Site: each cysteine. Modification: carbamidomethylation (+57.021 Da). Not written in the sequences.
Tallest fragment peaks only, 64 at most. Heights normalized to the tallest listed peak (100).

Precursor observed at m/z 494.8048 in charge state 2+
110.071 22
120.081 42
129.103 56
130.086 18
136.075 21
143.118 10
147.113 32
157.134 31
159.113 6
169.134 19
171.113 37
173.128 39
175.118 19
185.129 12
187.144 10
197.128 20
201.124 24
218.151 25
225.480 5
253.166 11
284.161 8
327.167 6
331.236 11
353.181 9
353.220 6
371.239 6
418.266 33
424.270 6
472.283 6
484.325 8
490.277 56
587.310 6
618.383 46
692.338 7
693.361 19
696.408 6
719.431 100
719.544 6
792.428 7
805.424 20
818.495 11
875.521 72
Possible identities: {"LGVTSLSLAK": "confident, 99%"}
Elemental formula: C44H81N11O14
Theoretical neutral mass: 987.5964 Da
Matched intensity: 57%
Cleavages seen: 8 of 9
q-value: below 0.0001
Source protein: Dolichyl-diphosphooligosaccharide--protein glycosyltransferase 48 kDa subunit (A0A3Q7EUP1)
Observed mass: 987.595 Da
Stretches of unproven order: S5-L6
Assignments:
y7 719.431
y9 875.521
y1-18 129.103
y6 618.383
b2 171.113
y4 418.266
y1 147.113
internal LA-28 157.134
y2 218.151
y2-17 201.124
y1-17 130.086
internal LA 185.129
y3 331.236
y8 818.495
a2 143.118
b4-18 353.220

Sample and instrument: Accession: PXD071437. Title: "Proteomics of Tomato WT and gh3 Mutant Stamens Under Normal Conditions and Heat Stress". This one is from Solanum lycopersicum. Experimental condition: strain: Micro-Tom; material: stamens from 10 mm floral buds. Proteins were proteolysed with trypsin. Instrument: Q Exactive.